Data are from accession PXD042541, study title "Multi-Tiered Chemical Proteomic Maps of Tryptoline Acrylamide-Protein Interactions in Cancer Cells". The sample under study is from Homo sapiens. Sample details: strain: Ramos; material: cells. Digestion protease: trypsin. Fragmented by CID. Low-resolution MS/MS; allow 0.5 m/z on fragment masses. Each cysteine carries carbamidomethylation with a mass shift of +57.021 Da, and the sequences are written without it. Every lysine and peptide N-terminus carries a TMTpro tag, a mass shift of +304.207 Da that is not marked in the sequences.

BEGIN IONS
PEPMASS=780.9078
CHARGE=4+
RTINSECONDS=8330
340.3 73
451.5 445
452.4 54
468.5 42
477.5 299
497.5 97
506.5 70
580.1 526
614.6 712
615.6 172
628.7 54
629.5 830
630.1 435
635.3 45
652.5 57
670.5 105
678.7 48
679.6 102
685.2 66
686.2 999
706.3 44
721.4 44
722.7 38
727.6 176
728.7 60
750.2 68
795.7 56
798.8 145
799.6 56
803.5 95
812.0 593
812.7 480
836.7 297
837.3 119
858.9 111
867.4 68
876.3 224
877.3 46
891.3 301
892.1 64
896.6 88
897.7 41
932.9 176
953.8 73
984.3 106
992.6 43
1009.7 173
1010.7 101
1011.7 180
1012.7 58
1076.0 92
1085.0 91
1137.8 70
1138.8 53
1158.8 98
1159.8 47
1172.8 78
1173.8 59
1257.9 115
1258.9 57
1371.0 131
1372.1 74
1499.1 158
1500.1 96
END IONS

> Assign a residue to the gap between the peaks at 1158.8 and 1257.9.
For a gap of 99.1, the match is valine (V), with residue mass 99.1.

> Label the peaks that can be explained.
451.5: y1+, 614.6: y2+, 727.6: y3+, 953.8: y5+, 477.5: y5++, 812.0: y11++, 876.3: y12++, 932.9: y13++, 795.7: b4+, 1011.7: b6+, 1158.8: b7+, 580.1: b7++, 1257.9: b8+, 629.5: b8++, 1371.0: b9+, 686.2: b9++, 750.2: b10++, 798.8: b11++, 984.3: b14++, 1085.0: b16++, 1137.8: y7-NH3+, 1076.0: b16-H2O++, 452.4: y1+ M+1, 615.6: y2+ M+1, 728.7: y3+ M+1, 1012.7: b6+ M+1, 1138.8: y7-NH3+ M+1, 1159.8: b7+ M+1, 1258.9: b8+ M+1, 1372.1: b9+ M+1

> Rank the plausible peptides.
DLDFSEFVIQPQNESNPELYK [99%]

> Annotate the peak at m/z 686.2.
The peak at m/z 686.2 is b9++: the first 9 residues (DLDFSEFVI), charge 2+.